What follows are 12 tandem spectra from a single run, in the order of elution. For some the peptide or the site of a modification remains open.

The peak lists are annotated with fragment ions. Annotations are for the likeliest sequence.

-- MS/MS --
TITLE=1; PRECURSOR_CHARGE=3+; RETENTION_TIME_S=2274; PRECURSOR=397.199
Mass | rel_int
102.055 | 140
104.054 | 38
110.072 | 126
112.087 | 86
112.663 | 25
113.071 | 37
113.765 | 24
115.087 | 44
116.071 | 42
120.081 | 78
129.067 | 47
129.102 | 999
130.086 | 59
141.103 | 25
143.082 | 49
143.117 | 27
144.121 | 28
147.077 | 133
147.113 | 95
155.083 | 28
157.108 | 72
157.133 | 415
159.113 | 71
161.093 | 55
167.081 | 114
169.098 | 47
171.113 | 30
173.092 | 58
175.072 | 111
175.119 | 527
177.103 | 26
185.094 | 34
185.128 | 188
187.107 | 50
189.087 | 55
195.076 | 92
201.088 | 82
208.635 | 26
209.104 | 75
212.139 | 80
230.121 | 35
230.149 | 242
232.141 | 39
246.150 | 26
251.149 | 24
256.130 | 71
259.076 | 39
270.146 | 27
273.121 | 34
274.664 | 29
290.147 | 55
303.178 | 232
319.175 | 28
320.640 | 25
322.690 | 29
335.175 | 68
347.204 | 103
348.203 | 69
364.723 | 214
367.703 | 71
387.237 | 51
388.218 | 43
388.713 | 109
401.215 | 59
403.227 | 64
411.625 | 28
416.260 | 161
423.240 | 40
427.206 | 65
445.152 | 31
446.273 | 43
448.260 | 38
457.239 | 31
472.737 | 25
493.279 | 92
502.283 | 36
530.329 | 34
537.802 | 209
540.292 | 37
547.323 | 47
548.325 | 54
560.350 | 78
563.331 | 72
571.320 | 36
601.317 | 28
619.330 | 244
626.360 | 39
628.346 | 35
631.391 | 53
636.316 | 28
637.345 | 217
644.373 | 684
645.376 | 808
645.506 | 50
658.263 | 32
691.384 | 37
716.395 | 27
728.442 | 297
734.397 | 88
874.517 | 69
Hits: unassigned

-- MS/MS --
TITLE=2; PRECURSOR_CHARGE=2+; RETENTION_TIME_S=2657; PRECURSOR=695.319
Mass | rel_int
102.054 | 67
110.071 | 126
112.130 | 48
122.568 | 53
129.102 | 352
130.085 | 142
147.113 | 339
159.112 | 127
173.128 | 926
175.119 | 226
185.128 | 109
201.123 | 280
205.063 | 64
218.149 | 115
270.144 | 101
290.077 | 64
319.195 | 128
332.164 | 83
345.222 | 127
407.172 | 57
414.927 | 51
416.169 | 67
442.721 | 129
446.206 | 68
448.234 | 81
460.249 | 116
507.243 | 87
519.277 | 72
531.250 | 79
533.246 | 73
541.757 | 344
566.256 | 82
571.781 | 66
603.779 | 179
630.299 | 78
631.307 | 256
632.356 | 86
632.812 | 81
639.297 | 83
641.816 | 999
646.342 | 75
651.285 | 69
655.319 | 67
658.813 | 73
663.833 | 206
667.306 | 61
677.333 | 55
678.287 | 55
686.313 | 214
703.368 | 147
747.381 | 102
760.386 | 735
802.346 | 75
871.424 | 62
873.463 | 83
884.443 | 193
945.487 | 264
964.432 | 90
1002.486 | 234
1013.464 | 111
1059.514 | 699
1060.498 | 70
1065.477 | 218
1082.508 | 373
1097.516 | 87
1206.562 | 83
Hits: unknown
Part of the spectrum fits: LAM(+15.99)GGGQGGSVDAVR/2 at m/z 695.84, with 175.119 (y1), 185.128 (b2), 332.164 (b3), 345.222 (y3), 446.206 (b5), 460.249 (y4), 1059.514 (y12)

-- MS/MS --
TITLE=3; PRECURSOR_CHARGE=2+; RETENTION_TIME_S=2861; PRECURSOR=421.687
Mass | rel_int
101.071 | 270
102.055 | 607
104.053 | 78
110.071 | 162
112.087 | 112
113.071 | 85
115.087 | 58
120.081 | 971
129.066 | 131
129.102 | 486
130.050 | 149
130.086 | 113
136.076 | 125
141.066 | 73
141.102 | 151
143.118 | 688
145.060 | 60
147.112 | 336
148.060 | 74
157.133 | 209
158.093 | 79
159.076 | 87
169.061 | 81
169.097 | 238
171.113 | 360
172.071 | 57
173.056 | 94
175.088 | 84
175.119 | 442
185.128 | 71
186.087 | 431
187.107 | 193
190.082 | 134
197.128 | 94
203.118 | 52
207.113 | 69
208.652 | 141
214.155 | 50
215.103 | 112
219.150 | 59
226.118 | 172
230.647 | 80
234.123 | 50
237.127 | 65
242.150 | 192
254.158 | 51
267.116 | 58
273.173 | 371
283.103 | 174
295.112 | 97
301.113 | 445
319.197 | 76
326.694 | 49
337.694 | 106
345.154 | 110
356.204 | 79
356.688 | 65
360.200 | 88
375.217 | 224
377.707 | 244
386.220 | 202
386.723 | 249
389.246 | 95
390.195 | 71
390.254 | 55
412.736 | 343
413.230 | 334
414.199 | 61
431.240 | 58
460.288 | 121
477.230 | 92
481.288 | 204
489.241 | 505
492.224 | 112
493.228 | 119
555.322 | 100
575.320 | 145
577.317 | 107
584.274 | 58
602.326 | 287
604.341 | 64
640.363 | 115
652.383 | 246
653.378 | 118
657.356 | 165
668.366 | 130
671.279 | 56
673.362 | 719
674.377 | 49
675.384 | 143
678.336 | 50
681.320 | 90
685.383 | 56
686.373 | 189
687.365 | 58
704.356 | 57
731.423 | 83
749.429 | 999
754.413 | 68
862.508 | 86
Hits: unidentified

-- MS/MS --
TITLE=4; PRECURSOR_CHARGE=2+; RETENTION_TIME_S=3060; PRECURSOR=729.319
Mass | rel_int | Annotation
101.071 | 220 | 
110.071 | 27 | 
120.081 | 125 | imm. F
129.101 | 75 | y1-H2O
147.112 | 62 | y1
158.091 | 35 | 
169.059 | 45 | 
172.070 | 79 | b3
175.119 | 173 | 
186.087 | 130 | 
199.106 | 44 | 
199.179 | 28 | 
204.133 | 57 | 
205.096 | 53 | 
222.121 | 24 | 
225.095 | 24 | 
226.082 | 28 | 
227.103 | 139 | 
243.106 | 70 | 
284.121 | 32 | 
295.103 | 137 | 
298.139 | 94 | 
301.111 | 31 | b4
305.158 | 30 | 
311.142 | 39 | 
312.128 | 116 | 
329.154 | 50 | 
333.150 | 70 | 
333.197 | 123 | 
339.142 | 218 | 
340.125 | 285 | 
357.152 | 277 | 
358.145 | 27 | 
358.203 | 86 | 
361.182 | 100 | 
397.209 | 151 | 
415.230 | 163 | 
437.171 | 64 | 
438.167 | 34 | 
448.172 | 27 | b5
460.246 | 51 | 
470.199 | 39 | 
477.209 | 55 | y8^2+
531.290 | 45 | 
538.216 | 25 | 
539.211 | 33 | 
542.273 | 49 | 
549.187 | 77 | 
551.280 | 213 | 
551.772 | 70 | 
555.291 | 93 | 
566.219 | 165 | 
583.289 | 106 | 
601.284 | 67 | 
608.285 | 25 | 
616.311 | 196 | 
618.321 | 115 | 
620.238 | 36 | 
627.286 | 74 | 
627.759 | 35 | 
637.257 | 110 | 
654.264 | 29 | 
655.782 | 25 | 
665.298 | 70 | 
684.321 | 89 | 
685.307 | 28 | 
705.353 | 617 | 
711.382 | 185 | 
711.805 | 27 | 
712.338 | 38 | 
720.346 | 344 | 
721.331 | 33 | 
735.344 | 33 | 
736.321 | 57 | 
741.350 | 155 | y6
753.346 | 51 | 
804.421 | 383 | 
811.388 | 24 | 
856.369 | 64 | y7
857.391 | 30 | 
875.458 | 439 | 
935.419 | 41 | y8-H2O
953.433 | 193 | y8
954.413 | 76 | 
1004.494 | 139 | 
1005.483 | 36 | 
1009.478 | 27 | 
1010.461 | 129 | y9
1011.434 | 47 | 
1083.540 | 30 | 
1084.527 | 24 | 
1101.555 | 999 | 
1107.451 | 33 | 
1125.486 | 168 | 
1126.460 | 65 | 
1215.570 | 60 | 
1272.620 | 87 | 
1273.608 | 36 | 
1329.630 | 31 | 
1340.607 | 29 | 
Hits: {"GGGEFGPDWYSSAK": "highly likely, 90%"}
Apparently also in the isolation window: QGGNPEAVSSAVADR/2 at m/z 729.35, with 175.119 (y1), 186.087 (b2), 243.106 (b3), 357.152 (b4), 361.182 (y3), 460.246 (y4), 753.346 (b8), 1004.494 (y10), 1329.630 (y14)

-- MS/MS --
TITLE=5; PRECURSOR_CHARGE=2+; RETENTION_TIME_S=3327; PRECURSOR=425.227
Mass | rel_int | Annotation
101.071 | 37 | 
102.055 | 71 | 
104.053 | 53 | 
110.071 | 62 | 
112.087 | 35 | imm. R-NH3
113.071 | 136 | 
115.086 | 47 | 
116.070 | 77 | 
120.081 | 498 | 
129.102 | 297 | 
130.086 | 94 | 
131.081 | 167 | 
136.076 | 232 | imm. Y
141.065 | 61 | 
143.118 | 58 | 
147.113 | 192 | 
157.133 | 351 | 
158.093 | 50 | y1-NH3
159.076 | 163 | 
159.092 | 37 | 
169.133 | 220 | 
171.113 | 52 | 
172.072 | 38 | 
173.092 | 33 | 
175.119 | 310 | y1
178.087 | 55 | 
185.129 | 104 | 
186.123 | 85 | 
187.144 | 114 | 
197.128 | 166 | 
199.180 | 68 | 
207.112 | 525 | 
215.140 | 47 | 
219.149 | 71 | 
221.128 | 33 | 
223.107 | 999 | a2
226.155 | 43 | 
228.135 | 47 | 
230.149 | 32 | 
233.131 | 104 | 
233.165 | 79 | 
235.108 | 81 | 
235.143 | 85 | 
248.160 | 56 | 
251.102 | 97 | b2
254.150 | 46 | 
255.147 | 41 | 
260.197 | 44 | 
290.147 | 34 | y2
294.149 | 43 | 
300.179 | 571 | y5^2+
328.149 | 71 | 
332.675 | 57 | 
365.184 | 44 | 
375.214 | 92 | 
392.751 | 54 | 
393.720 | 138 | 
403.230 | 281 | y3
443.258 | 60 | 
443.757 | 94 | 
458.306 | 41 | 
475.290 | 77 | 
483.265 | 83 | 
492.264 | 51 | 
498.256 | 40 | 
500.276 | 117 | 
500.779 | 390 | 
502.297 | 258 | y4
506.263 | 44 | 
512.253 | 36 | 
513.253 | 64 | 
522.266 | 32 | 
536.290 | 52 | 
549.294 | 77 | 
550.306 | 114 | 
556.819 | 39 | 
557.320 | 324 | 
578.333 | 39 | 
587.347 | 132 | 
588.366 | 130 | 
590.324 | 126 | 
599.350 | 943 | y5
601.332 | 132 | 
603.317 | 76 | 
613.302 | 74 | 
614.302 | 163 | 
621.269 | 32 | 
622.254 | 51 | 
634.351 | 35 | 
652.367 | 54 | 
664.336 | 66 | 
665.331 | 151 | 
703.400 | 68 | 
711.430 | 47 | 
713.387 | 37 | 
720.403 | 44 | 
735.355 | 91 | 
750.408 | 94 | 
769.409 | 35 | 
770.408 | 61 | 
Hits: {"SYPVLDR": "more likely than not, 70%"}

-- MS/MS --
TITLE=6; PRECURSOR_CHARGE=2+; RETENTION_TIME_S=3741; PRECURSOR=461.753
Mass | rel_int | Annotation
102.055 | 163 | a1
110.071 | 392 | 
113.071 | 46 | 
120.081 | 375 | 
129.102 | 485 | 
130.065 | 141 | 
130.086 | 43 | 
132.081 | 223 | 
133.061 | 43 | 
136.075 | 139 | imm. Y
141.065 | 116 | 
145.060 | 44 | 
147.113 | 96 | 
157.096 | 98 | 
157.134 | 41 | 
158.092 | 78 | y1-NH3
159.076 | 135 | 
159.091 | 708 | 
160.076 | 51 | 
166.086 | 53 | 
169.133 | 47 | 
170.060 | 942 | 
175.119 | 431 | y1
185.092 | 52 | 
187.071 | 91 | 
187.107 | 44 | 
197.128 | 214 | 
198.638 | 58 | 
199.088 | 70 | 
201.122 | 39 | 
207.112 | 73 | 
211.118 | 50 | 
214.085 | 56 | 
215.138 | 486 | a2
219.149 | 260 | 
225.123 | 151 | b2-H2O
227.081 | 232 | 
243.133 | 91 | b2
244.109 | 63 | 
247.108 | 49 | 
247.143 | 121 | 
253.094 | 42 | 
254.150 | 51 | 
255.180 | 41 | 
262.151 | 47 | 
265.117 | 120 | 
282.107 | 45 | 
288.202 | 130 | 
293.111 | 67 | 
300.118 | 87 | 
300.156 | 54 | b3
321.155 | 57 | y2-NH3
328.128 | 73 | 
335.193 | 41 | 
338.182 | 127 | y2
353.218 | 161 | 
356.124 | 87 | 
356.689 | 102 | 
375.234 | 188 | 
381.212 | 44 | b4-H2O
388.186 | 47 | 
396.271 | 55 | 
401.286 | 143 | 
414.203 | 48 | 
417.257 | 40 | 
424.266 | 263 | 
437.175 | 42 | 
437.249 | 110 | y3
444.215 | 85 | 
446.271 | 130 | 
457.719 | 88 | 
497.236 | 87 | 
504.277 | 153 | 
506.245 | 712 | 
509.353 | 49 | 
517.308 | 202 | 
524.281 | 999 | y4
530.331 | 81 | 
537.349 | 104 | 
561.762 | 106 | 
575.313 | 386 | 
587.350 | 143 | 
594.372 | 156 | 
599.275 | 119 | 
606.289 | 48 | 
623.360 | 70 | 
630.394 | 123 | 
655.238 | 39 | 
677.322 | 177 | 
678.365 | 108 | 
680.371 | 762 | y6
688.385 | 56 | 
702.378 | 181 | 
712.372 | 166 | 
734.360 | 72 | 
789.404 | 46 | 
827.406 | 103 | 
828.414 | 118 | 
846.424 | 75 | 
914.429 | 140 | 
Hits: {"ELGVSVYR": "highly likely, 90%"}

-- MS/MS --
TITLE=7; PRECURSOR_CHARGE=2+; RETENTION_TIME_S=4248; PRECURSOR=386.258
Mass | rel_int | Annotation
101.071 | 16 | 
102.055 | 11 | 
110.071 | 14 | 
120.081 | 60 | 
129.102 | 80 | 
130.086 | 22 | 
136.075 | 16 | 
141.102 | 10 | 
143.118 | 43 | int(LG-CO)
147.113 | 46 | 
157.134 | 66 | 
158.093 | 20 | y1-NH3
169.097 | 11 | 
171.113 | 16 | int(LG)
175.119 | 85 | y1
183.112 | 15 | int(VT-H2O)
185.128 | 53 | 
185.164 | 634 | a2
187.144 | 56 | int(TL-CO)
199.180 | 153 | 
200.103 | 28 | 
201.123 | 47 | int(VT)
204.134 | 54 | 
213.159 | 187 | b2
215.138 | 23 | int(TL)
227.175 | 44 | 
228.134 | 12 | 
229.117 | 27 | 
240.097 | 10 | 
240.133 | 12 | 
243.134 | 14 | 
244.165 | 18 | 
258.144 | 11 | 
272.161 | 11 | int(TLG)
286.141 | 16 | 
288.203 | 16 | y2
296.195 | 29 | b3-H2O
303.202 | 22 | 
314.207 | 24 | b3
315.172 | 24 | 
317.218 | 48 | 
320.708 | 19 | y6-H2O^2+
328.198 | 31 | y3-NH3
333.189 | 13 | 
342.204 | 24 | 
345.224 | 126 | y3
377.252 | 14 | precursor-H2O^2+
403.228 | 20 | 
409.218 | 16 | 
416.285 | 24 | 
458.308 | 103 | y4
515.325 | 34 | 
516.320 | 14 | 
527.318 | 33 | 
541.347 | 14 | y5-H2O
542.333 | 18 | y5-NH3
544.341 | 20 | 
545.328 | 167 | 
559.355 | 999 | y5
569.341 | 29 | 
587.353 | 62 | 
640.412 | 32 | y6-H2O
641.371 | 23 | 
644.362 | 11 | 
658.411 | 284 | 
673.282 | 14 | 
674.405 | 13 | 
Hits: {"LVTLGLR": "highly likely, 95%"}

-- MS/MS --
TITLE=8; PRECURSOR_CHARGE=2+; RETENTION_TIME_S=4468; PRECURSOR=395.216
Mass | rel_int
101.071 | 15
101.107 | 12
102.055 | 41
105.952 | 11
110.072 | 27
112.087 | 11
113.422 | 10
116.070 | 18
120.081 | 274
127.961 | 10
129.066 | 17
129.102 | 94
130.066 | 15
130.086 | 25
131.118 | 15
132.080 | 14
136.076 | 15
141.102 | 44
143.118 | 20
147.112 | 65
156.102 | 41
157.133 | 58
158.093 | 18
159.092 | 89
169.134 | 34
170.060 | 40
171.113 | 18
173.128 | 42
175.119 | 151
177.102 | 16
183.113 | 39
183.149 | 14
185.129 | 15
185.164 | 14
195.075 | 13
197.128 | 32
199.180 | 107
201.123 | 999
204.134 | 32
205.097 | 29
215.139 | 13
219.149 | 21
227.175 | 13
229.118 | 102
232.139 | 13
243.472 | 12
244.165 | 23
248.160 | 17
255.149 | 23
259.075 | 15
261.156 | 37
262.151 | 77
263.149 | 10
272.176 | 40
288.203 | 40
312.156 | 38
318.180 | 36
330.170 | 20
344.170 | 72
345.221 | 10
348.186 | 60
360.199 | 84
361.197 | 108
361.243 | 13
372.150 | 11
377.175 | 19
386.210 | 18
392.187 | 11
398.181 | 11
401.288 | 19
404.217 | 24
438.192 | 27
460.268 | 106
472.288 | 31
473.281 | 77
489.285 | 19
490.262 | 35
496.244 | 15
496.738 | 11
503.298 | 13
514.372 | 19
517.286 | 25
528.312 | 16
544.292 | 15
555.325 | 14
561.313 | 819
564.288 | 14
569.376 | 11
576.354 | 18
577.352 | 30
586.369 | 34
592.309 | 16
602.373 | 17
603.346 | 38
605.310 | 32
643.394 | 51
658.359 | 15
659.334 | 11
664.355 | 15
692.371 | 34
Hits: not identified

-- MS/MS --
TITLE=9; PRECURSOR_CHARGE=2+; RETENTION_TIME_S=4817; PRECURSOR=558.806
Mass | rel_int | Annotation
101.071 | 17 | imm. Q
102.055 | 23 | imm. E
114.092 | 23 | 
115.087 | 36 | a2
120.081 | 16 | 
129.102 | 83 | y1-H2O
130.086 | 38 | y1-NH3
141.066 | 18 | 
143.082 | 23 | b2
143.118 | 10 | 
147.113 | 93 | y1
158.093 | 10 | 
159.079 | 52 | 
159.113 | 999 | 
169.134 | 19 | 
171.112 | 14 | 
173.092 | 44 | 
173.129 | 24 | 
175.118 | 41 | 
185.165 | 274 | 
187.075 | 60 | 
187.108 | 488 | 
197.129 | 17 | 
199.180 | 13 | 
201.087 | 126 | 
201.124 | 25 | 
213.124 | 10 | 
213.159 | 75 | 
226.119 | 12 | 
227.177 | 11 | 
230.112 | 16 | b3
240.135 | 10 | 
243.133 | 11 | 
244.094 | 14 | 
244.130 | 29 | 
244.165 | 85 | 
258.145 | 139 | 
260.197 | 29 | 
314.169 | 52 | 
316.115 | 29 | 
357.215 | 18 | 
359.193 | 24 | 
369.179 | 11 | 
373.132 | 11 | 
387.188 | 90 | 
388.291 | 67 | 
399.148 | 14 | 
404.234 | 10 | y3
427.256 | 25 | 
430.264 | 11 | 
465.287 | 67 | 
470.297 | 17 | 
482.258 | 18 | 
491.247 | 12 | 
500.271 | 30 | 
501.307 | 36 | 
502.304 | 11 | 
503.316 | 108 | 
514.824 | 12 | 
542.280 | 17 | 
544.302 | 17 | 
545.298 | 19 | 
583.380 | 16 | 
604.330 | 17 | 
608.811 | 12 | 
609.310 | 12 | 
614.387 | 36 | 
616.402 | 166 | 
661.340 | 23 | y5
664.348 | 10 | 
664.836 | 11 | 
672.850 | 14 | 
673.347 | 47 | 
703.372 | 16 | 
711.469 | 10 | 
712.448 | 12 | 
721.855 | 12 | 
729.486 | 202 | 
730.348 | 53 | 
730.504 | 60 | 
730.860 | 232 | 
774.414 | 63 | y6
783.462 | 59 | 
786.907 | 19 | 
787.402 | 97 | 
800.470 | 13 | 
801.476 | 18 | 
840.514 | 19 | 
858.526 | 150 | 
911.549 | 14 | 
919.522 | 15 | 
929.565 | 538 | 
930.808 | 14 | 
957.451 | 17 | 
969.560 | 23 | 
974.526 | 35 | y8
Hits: {"AASILEQAWK": "about even, 50%"}
Apparently also in the isolation window: GEEWLASVPK/2 at m/z 558.29, with 244.165 (y2), 316.115 (b3), 430.264 (y4), 614.387 (y6), 800.470 (y7)

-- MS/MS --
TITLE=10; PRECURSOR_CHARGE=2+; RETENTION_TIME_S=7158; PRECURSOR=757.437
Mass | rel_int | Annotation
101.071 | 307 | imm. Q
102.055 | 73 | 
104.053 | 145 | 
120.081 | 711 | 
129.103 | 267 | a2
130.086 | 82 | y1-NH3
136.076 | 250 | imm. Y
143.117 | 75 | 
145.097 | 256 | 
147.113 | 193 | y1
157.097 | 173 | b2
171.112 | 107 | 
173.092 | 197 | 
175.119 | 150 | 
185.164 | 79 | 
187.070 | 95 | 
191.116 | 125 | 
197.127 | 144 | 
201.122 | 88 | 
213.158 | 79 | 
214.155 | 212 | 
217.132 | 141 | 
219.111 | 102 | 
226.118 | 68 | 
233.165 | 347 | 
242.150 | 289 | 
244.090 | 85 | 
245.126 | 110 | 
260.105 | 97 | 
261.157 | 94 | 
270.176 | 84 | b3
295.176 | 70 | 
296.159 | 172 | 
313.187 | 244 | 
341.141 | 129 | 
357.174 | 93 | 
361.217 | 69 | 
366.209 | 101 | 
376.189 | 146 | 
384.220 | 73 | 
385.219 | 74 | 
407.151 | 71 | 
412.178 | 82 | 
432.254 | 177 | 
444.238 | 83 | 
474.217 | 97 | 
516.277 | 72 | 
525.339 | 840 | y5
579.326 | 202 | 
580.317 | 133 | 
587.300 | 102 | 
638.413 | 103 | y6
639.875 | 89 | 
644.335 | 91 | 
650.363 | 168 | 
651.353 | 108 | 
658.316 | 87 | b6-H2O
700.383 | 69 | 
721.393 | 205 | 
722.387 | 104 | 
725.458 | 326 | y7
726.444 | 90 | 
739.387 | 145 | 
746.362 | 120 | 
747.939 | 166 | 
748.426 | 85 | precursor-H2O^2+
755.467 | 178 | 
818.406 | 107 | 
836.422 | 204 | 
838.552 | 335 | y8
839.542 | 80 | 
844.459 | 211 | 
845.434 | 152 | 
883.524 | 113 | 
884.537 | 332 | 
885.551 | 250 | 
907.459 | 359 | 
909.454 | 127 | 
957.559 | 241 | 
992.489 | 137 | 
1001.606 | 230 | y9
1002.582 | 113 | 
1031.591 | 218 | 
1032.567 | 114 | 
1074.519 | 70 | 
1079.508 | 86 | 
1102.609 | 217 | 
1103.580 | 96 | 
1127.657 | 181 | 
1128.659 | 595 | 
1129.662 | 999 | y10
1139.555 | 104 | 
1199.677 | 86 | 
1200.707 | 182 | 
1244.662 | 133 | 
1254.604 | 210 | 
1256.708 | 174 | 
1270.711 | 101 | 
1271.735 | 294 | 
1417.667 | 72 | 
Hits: {"GVLDQYLSLPPAIK": "almost certain, 99%"}
Apparently also in the isolation window: TASDVLLGEFTEDKVPDQAVADAAFAVSR/4 at m/z 756.38, with 173.092 (b2), 175.119 (y1), 361.217 (y3), 432.254 (y4), 474.217 (b5), 579.326 (y5), 587.300 (b6), 650.363 (y6), 700.383 (b7), 836.422 (y8), 907.459 (y9)

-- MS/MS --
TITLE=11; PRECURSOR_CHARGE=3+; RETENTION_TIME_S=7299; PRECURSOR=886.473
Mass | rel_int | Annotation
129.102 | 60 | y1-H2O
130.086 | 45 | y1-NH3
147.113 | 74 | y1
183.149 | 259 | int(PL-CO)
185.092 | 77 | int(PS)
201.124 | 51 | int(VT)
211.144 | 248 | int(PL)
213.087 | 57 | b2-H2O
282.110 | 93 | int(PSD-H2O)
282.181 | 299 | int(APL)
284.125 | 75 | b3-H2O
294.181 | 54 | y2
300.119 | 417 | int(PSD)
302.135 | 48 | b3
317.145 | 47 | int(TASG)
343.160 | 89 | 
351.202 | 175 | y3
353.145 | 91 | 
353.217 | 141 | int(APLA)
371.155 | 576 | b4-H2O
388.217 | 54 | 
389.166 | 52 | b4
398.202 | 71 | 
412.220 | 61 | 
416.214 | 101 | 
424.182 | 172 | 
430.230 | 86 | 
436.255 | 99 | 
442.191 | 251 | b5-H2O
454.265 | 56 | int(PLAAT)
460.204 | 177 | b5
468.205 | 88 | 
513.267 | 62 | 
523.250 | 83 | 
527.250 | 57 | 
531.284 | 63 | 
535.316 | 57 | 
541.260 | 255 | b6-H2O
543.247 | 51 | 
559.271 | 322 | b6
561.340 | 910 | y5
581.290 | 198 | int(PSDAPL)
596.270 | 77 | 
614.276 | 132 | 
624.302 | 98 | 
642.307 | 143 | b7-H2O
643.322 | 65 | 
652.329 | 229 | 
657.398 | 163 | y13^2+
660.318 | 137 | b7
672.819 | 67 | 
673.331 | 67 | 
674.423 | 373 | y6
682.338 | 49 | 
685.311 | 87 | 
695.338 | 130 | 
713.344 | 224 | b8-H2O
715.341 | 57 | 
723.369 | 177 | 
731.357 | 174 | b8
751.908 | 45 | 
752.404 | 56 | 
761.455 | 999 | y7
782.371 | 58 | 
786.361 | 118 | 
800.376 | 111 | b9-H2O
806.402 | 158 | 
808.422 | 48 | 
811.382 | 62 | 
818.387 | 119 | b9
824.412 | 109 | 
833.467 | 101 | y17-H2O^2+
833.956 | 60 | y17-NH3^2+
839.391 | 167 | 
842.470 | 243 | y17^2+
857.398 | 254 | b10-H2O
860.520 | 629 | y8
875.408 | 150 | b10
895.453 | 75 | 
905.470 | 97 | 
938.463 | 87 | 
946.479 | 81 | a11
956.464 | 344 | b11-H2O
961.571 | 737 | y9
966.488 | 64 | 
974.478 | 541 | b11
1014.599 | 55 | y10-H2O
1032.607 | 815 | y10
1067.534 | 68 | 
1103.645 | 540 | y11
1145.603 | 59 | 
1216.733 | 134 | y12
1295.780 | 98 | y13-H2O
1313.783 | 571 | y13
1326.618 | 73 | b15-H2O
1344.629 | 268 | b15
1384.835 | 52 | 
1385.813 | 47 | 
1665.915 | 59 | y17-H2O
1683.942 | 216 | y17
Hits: {"ETASAVTASGVPSDAPLAATVSLPLGFK": "almost certain, 99%"}

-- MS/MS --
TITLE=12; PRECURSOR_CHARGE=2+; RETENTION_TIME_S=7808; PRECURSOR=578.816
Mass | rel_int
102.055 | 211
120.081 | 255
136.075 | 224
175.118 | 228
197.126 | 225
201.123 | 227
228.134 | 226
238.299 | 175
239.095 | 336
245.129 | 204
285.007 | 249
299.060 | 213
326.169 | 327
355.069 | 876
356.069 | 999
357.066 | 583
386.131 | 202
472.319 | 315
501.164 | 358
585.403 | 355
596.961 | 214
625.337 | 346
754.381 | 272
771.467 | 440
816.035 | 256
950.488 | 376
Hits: no peptide assigned

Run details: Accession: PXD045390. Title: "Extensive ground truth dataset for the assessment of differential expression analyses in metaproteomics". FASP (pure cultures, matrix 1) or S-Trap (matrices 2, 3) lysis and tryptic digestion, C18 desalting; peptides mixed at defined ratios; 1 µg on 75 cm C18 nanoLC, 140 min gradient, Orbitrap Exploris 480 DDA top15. The proteins were cleaved with trypsin. Mass spectrometer: Orbitrap Exploris 480. Fragmentation method: HCD.